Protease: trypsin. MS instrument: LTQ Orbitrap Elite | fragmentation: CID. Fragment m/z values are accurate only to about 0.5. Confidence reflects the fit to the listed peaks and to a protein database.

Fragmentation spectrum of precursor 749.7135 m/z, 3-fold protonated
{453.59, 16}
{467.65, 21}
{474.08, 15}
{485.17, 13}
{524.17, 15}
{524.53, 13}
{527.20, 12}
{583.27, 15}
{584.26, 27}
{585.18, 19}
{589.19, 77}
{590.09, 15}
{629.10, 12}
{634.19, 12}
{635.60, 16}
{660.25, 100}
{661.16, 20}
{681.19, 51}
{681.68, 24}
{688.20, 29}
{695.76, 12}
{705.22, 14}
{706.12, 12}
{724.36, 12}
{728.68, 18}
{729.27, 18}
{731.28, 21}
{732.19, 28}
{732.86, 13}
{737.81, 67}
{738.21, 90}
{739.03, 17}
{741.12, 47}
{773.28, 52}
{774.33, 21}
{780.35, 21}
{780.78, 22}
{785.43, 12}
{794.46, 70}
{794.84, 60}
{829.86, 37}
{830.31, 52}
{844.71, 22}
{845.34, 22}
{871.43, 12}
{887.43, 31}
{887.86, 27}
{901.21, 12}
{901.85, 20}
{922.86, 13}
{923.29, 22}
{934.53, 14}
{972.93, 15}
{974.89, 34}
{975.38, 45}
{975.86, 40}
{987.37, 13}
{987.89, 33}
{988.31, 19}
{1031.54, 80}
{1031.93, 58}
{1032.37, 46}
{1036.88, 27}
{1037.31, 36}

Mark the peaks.
474.08 y4, 589.19 y5 +D, 660.25 y6 +A, 773.28 y7 +L, 681.19 b11 2+, 738.21 b12 2+ +L, 794.46 b13 2+ +L, 830.31 b14 2+ +A, 887.43 b15 2+ +D, 922.86 b16 2+ +A, 987.89 b17 2+ +E, 1037.31 b18 2+ +V, 590.09 y5 isotope, 661.16 y6 isotope, 774.33 y7 isotope

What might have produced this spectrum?
VWEQGKDFLEELLADAEVR
P(correct): 99%